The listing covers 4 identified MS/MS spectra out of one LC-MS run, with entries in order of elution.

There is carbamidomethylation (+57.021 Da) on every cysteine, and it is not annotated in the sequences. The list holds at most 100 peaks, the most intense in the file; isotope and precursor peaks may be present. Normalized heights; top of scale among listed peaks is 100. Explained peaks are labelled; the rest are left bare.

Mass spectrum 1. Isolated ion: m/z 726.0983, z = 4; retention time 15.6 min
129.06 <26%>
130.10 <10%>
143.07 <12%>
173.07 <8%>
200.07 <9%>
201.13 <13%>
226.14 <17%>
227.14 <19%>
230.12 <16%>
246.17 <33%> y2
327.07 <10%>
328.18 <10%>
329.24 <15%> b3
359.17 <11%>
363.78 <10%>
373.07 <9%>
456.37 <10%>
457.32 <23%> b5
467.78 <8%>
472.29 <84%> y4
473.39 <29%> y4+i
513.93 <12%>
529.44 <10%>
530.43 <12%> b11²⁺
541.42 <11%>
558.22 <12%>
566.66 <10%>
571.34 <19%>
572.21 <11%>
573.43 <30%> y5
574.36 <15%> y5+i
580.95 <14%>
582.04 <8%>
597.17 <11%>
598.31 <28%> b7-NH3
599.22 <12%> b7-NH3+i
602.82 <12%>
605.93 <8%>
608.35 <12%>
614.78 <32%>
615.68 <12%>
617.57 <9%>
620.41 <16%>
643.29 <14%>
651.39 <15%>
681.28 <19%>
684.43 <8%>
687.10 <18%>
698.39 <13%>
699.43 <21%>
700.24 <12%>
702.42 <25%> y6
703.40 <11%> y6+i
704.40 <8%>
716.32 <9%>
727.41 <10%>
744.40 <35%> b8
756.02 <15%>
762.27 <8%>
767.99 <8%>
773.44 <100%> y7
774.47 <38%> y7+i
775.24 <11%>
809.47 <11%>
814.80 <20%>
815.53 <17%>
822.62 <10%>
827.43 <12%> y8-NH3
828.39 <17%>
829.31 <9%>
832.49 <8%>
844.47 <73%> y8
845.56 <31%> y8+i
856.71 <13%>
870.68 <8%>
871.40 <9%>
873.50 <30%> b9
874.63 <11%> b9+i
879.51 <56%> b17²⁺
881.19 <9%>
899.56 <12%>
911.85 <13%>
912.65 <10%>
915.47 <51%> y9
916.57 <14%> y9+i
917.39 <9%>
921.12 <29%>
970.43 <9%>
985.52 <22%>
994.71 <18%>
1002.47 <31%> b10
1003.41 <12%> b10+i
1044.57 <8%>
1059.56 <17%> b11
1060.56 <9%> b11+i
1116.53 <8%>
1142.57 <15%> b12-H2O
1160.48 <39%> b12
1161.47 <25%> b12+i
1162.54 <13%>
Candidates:
1. KAEGAGTEEEGTPKENETQAAAETPEVK	confident
Mods: none
Mass error: +4.1 ppm
Explained intensity: 51%
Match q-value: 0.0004
Organism: Sus scrofa

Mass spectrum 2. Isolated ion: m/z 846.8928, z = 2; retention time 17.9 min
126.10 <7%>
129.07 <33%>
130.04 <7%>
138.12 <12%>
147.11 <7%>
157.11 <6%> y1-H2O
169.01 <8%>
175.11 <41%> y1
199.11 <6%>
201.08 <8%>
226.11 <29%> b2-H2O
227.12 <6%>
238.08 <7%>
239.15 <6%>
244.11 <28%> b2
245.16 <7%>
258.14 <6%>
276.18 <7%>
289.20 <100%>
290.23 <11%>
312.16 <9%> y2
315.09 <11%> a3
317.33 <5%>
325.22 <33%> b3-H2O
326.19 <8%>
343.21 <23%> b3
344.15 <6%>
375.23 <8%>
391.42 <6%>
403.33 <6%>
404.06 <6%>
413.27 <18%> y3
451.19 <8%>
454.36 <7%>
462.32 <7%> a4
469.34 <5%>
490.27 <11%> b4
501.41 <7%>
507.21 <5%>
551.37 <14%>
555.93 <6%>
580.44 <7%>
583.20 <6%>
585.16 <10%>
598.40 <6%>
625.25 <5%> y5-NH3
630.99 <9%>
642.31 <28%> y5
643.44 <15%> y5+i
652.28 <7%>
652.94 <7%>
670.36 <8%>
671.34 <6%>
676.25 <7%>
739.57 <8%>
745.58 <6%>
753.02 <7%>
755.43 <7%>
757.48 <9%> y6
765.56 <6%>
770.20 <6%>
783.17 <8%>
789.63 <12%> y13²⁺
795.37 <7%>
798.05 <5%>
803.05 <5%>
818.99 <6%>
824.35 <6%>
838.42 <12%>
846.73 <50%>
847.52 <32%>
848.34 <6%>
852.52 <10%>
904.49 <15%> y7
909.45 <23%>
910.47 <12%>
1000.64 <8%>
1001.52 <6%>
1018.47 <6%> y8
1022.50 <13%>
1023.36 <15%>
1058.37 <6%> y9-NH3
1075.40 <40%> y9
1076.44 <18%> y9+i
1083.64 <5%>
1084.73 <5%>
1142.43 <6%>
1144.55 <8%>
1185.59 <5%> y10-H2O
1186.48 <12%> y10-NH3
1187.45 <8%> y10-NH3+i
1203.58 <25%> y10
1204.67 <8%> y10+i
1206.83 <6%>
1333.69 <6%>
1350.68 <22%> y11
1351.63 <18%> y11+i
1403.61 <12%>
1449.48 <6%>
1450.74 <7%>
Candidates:
1. DKVFQGNFDNDTHR	confident
Mods: none
Mass error: +3.5 ppm
Explained intensity: 39%
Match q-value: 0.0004

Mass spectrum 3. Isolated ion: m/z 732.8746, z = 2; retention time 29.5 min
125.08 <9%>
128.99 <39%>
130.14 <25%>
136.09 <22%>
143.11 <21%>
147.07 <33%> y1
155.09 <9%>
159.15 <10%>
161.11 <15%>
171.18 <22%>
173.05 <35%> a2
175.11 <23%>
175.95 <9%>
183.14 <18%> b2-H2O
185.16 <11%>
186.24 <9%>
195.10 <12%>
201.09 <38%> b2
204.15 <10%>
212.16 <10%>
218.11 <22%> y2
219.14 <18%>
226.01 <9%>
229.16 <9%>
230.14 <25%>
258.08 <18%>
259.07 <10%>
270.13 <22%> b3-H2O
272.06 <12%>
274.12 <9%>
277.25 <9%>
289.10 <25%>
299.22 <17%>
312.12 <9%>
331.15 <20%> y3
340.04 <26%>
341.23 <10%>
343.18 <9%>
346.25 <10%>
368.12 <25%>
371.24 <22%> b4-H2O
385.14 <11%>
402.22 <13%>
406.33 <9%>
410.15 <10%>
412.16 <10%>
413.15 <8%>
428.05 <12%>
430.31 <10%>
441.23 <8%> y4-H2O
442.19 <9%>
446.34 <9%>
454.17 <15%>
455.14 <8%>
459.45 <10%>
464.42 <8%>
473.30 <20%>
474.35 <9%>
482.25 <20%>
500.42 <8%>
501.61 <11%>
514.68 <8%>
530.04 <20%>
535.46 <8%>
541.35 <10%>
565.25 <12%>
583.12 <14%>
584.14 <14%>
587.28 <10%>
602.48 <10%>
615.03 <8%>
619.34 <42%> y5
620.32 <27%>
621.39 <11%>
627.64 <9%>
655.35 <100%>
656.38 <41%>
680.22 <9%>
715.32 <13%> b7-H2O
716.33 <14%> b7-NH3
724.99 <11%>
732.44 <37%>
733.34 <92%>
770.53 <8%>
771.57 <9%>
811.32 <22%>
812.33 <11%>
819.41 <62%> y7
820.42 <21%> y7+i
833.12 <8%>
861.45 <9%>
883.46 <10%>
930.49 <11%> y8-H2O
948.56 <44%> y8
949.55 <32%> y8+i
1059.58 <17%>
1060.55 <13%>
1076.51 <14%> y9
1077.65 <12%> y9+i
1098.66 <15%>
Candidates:
1. LSSTQESICQLAK	confident
Mods: only the fixed ones
Mass error: +3.9 ppm
Explained intensity: 27%
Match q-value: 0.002
Organism: Sus scrofa

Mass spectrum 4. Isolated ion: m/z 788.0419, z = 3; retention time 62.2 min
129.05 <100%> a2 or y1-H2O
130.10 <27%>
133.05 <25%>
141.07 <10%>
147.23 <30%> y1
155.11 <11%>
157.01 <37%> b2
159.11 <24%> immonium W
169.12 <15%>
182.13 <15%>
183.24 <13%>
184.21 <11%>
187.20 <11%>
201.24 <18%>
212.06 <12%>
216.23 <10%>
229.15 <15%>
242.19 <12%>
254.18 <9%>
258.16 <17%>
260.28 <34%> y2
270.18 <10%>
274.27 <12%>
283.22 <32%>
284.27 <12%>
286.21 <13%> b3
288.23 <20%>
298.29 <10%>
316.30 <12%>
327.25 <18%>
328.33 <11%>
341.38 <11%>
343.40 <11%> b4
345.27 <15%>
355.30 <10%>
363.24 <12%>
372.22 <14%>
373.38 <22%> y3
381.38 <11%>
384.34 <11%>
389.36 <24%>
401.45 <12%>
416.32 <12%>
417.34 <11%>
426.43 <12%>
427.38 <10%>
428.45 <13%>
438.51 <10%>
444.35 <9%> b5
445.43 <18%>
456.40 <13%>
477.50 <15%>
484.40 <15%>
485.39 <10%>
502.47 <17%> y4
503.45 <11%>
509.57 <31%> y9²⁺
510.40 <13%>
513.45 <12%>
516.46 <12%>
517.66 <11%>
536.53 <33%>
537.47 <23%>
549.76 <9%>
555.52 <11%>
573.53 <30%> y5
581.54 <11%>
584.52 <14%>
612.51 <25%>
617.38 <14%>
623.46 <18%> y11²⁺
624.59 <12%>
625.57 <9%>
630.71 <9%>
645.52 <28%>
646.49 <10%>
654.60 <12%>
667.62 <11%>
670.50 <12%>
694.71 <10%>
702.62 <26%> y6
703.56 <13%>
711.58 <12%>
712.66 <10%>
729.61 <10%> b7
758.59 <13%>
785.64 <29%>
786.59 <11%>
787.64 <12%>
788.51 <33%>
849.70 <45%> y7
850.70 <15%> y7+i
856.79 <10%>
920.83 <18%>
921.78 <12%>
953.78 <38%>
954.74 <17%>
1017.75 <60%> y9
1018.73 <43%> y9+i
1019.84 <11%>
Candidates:
1. GVEGTWVDICNNPAM[Oxidation]EAEILK	confident
Mods: oxidation on M15
Mass error: +2.4 ppm
Explained intensity: 33%
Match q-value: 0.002
Organism: Sus scrofa

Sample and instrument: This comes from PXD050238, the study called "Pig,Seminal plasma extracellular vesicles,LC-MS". The sample was sourced from Sus scrofa domesticus. Proteomics of seminal plasma extracellular vesicles from boars with extremely high or low sperm motility, to find protein biomarkers related to sperm motility. Twelve boars were studied, six per motility group. Recorded for this sample: strain: Yorkshire; material: seminal plasma extracellular vesicles; extract: ultracentrifugation-isolated vesicles, urea lysis, FASP trypsin digest. The protein sample was treated with trypsin for digestion. The measurements used Orbitrap Fusion as the mass spectrometer and HCD for fragmentation. Fragments were measured at unit resolution, so match them within 0.5 m/z.